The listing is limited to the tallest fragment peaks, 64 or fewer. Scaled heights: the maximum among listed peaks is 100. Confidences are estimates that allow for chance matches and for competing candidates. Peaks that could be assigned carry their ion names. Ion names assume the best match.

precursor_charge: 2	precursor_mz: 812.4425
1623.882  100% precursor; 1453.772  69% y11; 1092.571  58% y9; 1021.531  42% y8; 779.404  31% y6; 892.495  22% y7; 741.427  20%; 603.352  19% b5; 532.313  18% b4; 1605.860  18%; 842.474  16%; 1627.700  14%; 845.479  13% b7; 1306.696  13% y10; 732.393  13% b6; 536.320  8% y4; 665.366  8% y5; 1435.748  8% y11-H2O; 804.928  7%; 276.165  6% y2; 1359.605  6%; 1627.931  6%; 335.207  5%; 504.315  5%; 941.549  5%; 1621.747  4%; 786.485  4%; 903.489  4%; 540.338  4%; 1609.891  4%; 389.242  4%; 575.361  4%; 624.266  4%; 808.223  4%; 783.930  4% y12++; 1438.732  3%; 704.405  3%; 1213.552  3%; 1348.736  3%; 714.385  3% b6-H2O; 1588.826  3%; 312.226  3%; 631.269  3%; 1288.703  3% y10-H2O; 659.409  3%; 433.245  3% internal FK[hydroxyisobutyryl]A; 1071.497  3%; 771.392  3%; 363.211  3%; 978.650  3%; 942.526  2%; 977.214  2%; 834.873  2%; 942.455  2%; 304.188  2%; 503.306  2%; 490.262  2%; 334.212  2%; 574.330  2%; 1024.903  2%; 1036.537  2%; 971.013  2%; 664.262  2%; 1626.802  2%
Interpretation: GIFK[hydroxyisobutyryl]AELNEFLTR (confidence 90%)
Modifications: hydroxyisobutyrylation on K4; Molecular formula: C75H118N18O22; Monoisotopic mass: 1622.8668 Da; Precursor mass error: +2.2 ppm; Bonds covered: 10 of 12; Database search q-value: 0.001; From protein: Small ribosomal subunit protein uS3 (Rps3, P62908); Position in protein: 15-27; Specificity: one end was not made by the enzyme; Residues whose order the peaks leave open: F10-L11, T12-R13

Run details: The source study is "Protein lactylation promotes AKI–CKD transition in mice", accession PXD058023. The sample was obtained from Mus musculus. Sample details: material: kidney. The proteins were cleaved with trypsin. The mass spectrometer was timsTOF Pro. These are deconvoluted peaks, so an ion of higher charge, the precursor included, can appear at its 1+ m/z.